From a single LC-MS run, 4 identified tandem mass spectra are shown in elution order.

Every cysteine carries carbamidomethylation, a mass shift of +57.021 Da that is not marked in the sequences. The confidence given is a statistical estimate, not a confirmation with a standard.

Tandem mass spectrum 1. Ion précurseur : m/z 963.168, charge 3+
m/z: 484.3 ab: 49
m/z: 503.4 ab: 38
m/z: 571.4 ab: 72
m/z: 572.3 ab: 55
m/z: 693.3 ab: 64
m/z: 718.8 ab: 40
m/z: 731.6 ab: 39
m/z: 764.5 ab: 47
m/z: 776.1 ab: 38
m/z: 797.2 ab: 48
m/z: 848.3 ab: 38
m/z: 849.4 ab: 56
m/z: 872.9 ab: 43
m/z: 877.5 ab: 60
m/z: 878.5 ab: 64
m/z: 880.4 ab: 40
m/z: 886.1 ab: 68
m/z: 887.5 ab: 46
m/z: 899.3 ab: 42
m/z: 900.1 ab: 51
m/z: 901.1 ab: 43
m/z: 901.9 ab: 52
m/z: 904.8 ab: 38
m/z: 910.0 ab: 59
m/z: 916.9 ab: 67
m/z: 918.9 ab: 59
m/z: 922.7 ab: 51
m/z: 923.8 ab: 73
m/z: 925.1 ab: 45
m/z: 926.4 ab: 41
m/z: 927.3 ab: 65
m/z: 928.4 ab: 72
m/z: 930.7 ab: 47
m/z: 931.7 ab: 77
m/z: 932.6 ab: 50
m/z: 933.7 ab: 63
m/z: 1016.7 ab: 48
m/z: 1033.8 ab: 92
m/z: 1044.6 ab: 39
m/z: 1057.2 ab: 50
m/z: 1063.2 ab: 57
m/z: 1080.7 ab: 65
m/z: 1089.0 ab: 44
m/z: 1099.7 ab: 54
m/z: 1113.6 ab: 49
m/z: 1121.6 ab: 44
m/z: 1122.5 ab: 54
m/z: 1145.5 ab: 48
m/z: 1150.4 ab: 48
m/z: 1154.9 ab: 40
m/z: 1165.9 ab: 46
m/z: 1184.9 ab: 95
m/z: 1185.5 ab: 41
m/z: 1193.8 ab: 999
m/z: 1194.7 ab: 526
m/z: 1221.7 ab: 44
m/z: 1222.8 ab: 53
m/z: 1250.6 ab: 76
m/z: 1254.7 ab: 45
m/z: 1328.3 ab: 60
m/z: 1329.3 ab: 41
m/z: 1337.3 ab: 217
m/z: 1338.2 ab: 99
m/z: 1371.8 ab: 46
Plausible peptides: {"TISSLPENTHPM[Oxidation]TQLSTGVLALQAFSK": "probable, 90%"}
Mods: oxidation on M12 | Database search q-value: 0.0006
Peak labels:
m/z: 484.3 ab: 49 id: b5-H2O
m/z: 503.4 ab: 38 id: ?
m/z: 571.4 ab: 72 id: ?
m/z: 572.3 ab: 55 id: ?
m/z: 693.3 ab: 64 id: y6
m/z: 718.8 ab: 40 id: ?
m/z: 731.6 ab: 39 id: ?
m/z: 764.5 ab: 47 id: y7
m/z: 776.1 ab: 38 id: ?
m/z: 797.2 ab: 48 id: ?
m/z: 848.3 ab: 38 id: ?
m/z: 849.4 ab: 56 id: ?
m/z: 872.9 ab: 43 id: ?
m/z: 877.5 ab: 60 id: ?
m/z: 878.5 ab: 64 id: ?
m/z: 880.4 ab: 40 id: ?
m/z: 886.1 ab: 68 id: ?
m/z: 887.5 ab: 46 id: ?
m/z: 899.3 ab: 42 id: ?
m/z: 900.1 ab: 51 id: ?
m/z: 901.1 ab: 43 id: ?
m/z: 901.9 ab: 52 id: ?
m/z: 904.8 ab: 38 id: ?
m/z: 910.0 ab: 59 id: ?
m/z: 916.9 ab: 67 id: ?
m/z: 918.9 ab: 59 id: ?
m/z: 922.7 ab: 51 id: ?
m/z: 923.8 ab: 73 id: ?
m/z: 925.1 ab: 45 id: ?
m/z: 926.4 ab: 41 id: ?
m/z: 927.3 ab: 65 id: ?
m/z: 928.4 ab: 72 id: ?
m/z: 930.7 ab: 47 id: ?
m/z: 931.7 ab: 77 id: ?
m/z: 932.6 ab: 50 id: ?
m/z: 933.7 ab: 63 id: ?
m/z: 1016.7 ab: 48 id: ?
m/z: 1033.8 ab: 92 id: y10
m/z: 1044.6 ab: 39 id: ?
m/z: 1057.2 ab: 50 id: ?
m/z: 1063.2 ab: 57 id: ?
m/z: 1080.7 ab: 65 id: ?
m/z: 1089.0 ab: 44 id: ?
m/z: 1099.7 ab: 54 id: ?
m/z: 1113.6 ab: 49 id: ?
m/z: 1121.6 ab: 44 id: ?
m/z: 1122.5 ab: 54 id: ?
m/z: 1145.5 ab: 48 id: ?
m/z: 1150.4 ab: 48 id: ?
m/z: 1154.9 ab: 40 id: ?
m/z: 1165.9 ab: 46 id: ?
m/z: 1184.9 ab: 95 id: y22-H2O(2+)
m/z: 1185.5 ab: 41 id: ?
m/z: 1193.8 ab: 999 id: y22(2+)
m/z: 1194.7 ab: 526 id: ?
m/z: 1221.7 ab: 44 id: y12
m/z: 1222.8 ab: 53 id: ?
m/z: 1250.6 ab: 76 id: ?
m/z: 1254.7 ab: 45 id: ?
m/z: 1328.3 ab: 60 id: ?
m/z: 1329.3 ab: 41 id: ?
m/z: 1337.3 ab: 217 id: y25(2+)
m/z: 1338.2 ab: 99 id: ?
m/z: 1371.8 ab: 46 id: ?

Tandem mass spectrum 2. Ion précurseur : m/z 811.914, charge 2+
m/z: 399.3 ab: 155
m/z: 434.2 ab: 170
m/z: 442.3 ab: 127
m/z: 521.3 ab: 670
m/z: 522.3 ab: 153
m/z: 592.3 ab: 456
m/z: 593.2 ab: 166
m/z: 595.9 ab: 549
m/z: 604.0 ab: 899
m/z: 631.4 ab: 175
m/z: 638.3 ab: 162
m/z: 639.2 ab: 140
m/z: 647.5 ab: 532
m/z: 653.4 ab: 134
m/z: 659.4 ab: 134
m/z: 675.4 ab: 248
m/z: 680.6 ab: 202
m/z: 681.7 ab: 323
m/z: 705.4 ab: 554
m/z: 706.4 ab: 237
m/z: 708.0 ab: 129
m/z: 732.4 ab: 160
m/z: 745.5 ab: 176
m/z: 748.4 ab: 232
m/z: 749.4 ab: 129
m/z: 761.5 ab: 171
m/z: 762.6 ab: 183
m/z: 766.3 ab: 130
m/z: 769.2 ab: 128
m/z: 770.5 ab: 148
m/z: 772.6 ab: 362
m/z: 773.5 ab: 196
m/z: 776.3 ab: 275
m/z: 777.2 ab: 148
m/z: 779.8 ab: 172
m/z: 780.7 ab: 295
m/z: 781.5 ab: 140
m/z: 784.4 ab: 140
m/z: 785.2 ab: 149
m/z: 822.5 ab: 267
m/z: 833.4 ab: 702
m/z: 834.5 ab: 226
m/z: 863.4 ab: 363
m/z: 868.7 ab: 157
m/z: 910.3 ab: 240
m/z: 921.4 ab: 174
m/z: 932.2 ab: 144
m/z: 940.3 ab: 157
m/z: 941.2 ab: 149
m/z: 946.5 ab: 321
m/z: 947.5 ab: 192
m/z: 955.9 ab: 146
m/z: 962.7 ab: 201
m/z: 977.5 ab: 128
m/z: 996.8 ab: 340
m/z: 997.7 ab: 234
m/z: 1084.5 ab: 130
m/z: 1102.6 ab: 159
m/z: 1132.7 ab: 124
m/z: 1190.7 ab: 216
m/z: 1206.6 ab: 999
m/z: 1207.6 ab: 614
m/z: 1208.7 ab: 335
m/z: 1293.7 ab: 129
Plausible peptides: {"ESLSPYLQLASCVR": "confident, 99%"}
Mods: only the fixed ones | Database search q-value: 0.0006
Peak labels:
m/z: 399.3 ab: 155 id: b4-H2O
m/z: 434.2 ab: 170 id: y3
m/z: 442.3 ab: 127 id: ?
m/z: 521.3 ab: 670 id: y4
m/z: 522.3 ab: 153 id: y4 isotope
m/z: 592.3 ab: 456 id: y5
m/z: 593.2 ab: 166 id: y5 isotope
m/z: 595.9 ab: 549 id: ?
m/z: 604.0 ab: 899 id: y10(2+)
m/z: 631.4 ab: 175 id: ?
m/z: 638.3 ab: 162 id: ?
m/z: 639.2 ab: 140 id: ?
m/z: 647.5 ab: 532 id: y11(2+)
m/z: 653.4 ab: 134 id: ?
m/z: 659.4 ab: 134 id: b6-H2O
m/z: 675.4 ab: 248 id: ?
m/z: 680.6 ab: 202 id: ?
m/z: 681.7 ab: 323 id: ?
m/z: 705.4 ab: 554 id: y6
m/z: 706.4 ab: 237 id: y6 isotope
m/z: 708.0 ab: 129 id: ?
m/z: 732.4 ab: 160 id: ?
m/z: 745.5 ab: 176 id: ?
m/z: 748.4 ab: 232 id: ?
m/z: 749.4 ab: 129 id: ?
m/z: 761.5 ab: 171 id: ?
m/z: 762.6 ab: 183 id: ?
m/z: 766.3 ab: 130 id: ?
m/z: 769.2 ab: 128 id: ?
m/z: 770.5 ab: 148 id: ?
m/z: 772.6 ab: 362 id: ?
m/z: 773.5 ab: 196 id: ?
m/z: 776.3 ab: 275 id: ?
m/z: 777.2 ab: 148 id: ?
m/z: 779.8 ab: 172 id: ?
m/z: 780.7 ab: 295 id: ?
m/z: 781.5 ab: 140 id: ?
m/z: 784.4 ab: 140 id: ?
m/z: 785.2 ab: 149 id: ?
m/z: 822.5 ab: 267 id: ?
m/z: 833.4 ab: 702 id: y7
m/z: 834.5 ab: 226 id: y7 isotope
m/z: 863.4 ab: 363 id: ?
m/z: 868.7 ab: 157 id: ?
m/z: 910.3 ab: 240 id: ?
m/z: 921.4 ab: 174 id: ?
m/z: 932.2 ab: 144 id: ?
m/z: 940.3 ab: 157 id: ?
m/z: 941.2 ab: 149 id: ?
m/z: 946.5 ab: 321 id: y8
m/z: 947.5 ab: 192 id: y8 isotope
m/z: 955.9 ab: 146 id: ?
m/z: 962.7 ab: 201 id: ?
m/z: 977.5 ab: 128 id: ?
m/z: 996.8 ab: 340 id: ?
m/z: 997.7 ab: 234 id: ?
m/z: 1084.5 ab: 130 id: b10-H2O
m/z: 1102.6 ab: 159 id: b10
m/z: 1132.7 ab: 124 id: ?
m/z: 1190.7 ab: 216 id: ?
m/z: 1206.6 ab: 999 id: y10
m/z: 1207.6 ab: 614 id: y10 isotope
m/z: 1208.7 ab: 335 id: ?
m/z: 1293.7 ab: 129 id: y11

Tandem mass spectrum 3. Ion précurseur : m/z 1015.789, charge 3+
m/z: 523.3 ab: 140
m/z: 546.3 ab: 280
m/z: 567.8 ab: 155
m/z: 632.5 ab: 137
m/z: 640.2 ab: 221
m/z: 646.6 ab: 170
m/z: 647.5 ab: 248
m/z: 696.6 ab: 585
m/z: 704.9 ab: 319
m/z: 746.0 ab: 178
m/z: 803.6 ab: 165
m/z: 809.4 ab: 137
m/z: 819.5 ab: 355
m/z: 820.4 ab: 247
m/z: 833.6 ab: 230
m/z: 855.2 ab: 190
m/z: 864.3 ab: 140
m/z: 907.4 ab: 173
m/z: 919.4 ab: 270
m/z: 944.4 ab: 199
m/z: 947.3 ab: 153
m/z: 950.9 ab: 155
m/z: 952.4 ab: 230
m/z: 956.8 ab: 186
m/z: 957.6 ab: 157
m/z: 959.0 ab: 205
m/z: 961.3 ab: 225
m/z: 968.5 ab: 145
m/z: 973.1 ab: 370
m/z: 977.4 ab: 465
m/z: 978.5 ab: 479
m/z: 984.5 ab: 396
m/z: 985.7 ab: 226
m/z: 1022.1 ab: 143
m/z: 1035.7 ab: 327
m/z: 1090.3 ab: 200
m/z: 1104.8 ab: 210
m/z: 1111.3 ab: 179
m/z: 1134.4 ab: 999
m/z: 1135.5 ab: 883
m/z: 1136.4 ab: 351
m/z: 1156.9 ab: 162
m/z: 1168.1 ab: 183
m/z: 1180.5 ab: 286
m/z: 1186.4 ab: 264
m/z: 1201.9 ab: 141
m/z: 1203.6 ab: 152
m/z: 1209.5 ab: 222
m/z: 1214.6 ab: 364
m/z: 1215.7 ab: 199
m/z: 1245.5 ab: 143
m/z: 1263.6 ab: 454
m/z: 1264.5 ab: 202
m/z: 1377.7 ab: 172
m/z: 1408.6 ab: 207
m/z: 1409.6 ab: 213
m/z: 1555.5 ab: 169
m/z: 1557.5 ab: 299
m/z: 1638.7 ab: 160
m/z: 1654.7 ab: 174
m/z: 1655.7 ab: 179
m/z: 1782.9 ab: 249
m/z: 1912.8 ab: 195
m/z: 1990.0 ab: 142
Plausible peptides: {"AAVDEDYNVTMQAFVQEPNDYVQDQR": "probable, 90%"}
Mods: none | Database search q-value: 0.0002
Peak labels:
m/z: 523.3 ab: 140 id: ?
m/z: 546.3 ab: 280 id: y4
m/z: 567.8 ab: 155 id: y9(2+)
m/z: 632.5 ab: 137 id: y10(2+)
m/z: 640.2 ab: 221 id: ?
m/z: 646.6 ab: 170 id: ?
m/z: 647.5 ab: 248 id: ?
m/z: 696.6 ab: 585 id: y11(2+)
m/z: 704.9 ab: 319 id: b13(2+)
m/z: 746.0 ab: 178 id: y12(2+)
m/z: 803.6 ab: 165 id: ?
m/z: 809.4 ab: 137 id: ?
m/z: 819.5 ab: 355 id: y13(2+)
m/z: 820.4 ab: 247 id: ?
m/z: 833.6 ab: 230 id: ?
m/z: 855.2 ab: 190 id: y14(2+)
m/z: 864.3 ab: 140 id: ?
m/z: 907.4 ab: 173 id: ?
m/z: 919.4 ab: 270 id: y15(2+)
m/z: 944.4 ab: 199 id: ?
m/z: 947.3 ab: 153 id: ?
m/z: 950.9 ab: 155 id: ?
m/z: 952.4 ab: 230 id: ?
m/z: 956.8 ab: 186 id: b17(2+)
m/z: 957.6 ab: 157 id: ?
m/z: 959.0 ab: 205 id: ?
m/z: 961.3 ab: 225 id: ?
m/z: 968.5 ab: 145 id: ?
m/z: 973.1 ab: 370 id: ?
m/z: 977.4 ab: 465 id: b9
m/z: 978.5 ab: 479 id: ?
m/z: 984.5 ab: 396 id: y16(2+)
m/z: 985.7 ab: 226 id: ?
m/z: 1022.1 ab: 143 id: ?
m/z: 1035.7 ab: 327 id: ?
m/z: 1090.3 ab: 200 id: ?
m/z: 1104.8 ab: 210 id: ?
m/z: 1111.3 ab: 179 id: ?
m/z: 1134.4 ab: 999 id: y9
m/z: 1135.5 ab: 883 id: y9 isotope
m/z: 1136.4 ab: 351 id: ?
m/z: 1156.9 ab: 162 id: ?
m/z: 1168.1 ab: 183 id: ?
m/z: 1180.5 ab: 286 id: ?
m/z: 1186.4 ab: 264 id: ?
m/z: 1201.9 ab: 141 id: ?
m/z: 1203.6 ab: 152 id: ?
m/z: 1209.5 ab: 222 id: b11
m/z: 1214.6 ab: 364 id: ?
m/z: 1215.7 ab: 199 id: ?
m/z: 1245.5 ab: 143 id: y10-H2O
m/z: 1263.6 ab: 454 id: y10
m/z: 1264.5 ab: 202 id: y10 isotope
m/z: 1377.7 ab: 172 id: ?
m/z: 1408.6 ab: 207 id: b13
m/z: 1409.6 ab: 213 id: b13 isotope
m/z: 1555.5 ab: 169 id: b14
m/z: 1557.5 ab: 299 id: ?
m/z: 1638.7 ab: 160 id: ?
m/z: 1654.7 ab: 174 id: b15
m/z: 1655.7 ab: 179 id: b15 isotope
m/z: 1782.9 ab: 249 id: b16
m/z: 1912.8 ab: 195 id: ?
m/z: 1990.0 ab: 142 id: ?

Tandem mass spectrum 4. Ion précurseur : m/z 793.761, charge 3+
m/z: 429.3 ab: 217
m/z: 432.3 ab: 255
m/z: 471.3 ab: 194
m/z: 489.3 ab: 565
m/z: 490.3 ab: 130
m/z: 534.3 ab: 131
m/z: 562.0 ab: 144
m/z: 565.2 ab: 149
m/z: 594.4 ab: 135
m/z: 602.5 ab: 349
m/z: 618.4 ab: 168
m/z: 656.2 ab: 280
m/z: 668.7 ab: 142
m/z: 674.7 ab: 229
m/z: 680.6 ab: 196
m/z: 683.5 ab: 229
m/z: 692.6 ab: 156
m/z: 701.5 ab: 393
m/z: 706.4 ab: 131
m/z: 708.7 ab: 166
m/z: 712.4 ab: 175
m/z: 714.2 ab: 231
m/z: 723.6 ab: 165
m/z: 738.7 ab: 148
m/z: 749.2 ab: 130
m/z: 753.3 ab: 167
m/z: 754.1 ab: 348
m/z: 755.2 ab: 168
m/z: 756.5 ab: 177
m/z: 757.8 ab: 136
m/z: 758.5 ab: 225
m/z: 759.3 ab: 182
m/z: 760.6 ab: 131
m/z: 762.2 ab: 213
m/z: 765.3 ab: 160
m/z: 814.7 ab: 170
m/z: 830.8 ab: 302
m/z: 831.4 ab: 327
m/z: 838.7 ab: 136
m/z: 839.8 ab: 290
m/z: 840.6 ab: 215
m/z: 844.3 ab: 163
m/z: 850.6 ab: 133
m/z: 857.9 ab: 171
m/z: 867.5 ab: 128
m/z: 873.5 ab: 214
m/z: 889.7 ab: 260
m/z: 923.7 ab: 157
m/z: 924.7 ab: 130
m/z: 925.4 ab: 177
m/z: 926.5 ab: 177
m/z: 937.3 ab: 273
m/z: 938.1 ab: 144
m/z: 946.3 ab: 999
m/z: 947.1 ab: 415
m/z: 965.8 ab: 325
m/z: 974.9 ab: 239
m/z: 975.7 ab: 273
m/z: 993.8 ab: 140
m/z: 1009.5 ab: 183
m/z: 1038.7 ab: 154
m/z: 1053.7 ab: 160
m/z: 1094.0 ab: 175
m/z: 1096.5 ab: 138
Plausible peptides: {"EGCDIHVITPISLATAVLGGTVR": "probable, 90%"}
Mods: only the fixed ones | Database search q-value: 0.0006
Peak labels:
m/z: 429.3 ab: 217 id: ?
m/z: 432.3 ab: 255 id: y4
m/z: 471.3 ab: 194 id: y5-H2O
m/z: 489.3 ab: 565 id: y5
m/z: 490.3 ab: 130 id: y5 isotope
m/z: 534.3 ab: 131 id: ?
m/z: 562.0 ab: 144 id: ?
m/z: 565.2 ab: 149 id: ?
m/z: 594.4 ab: 135 id: ?
m/z: 602.5 ab: 349 id: y6 or y18(3+)
m/z: 618.4 ab: 168 id: b11(2+)
m/z: 656.2 ab: 280 id: ?
m/z: 668.7 ab: 142 id: ?
m/z: 674.7 ab: 229 id: ?
m/z: 680.6 ab: 196 id: ?
m/z: 683.5 ab: 229 id: y7-H2O
m/z: 692.6 ab: 156 id: ?
m/z: 701.5 ab: 393 id: y7
m/z: 706.4 ab: 131 id: ?
m/z: 708.7 ab: 166 id: ?
m/z: 712.4 ab: 175 id: ?
m/z: 714.2 ab: 231 id: ?
m/z: 723.6 ab: 165 id: ?
m/z: 738.7 ab: 148 id: ?
m/z: 749.2 ab: 130 id: ?
m/z: 753.3 ab: 167 id: ?
m/z: 754.1 ab: 348 id: b14(2+)
m/z: 755.2 ab: 168 id: ?
m/z: 756.5 ab: 177 id: ?
m/z: 757.8 ab: 136 id: ?
m/z: 758.5 ab: 225 id: ?
m/z: 759.3 ab: 182 id: ?
m/z: 760.6 ab: 131 id: ?
m/z: 762.2 ab: 213 id: ?
m/z: 765.3 ab: 160 id: ?
m/z: 814.7 ab: 170 id: ?
m/z: 830.8 ab: 302 id: ?
m/z: 831.4 ab: 327 id: ?
m/z: 838.7 ab: 136 id: ?
m/z: 839.8 ab: 290 id: ?
m/z: 840.6 ab: 215 id: ?
m/z: 844.3 ab: 163 id: ?
m/z: 850.6 ab: 133 id: ?
m/z: 857.9 ab: 171 id: ?
m/z: 867.5 ab: 128 id: ?
m/z: 873.5 ab: 214 id: y9
m/z: 889.7 ab: 260 id: b17(2+)
m/z: 923.7 ab: 157 id: ?
m/z: 924.7 ab: 130 id: ?
m/z: 925.4 ab: 177 id: ?
m/z: 926.5 ab: 177 id: y10-H2O
m/z: 937.3 ab: 273 id: ?
m/z: 938.1 ab: 144 id: ?
m/z: 946.3 ab: 999 id: b18(2+)
m/z: 947.1 ab: 415 id: ?
m/z: 965.8 ab: 325 id: b19-H2O(2+)
m/z: 974.9 ab: 239 id: ?
m/z: 975.7 ab: 273 id: ?
m/z: 993.8 ab: 140 id: ?
m/z: 1009.5 ab: 183 id: ?
m/z: 1038.7 ab: 154 id: ?
m/z: 1053.7 ab: 160 id: b21(2+)
m/z: 1094.0 ab: 175 id: ?
m/z: 1096.5 ab: 138 id: ?

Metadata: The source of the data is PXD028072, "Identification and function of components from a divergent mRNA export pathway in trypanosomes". Origin (species): Trypanosoma cruzi Dm28c. Recorded for this sample: strain: Dm28c; genotype: wild type. Peptides were generated by digestion with trypsin. Note that the instrument was LTQ Orbitrap XL ETD. Expect fragment mass errors of up to 0.5 m/z.